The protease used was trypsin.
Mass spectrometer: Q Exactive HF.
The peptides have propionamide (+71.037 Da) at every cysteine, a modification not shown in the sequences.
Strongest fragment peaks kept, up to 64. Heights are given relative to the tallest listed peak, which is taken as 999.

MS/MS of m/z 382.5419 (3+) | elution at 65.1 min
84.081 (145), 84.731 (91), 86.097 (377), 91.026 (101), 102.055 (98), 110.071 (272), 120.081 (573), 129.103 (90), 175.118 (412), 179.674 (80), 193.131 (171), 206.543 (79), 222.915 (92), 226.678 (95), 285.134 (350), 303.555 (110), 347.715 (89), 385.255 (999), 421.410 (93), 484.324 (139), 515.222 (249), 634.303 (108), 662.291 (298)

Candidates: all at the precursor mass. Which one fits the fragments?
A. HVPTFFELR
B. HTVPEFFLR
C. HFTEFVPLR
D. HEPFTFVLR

Option C, HFTEFVPLR.

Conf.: confident, 99%
Fragment assignments:
- 86.10: imm(L/I)
- 102.06: imm(E)
- 110.07: imm(H)
- 120.08: imm(F)
- 175.12: y1
- 193.13: y3²⁺
- 285.13: b2
- 385.26: y3
- 484.32: y4
- 515.22: b4
- 662.29: b5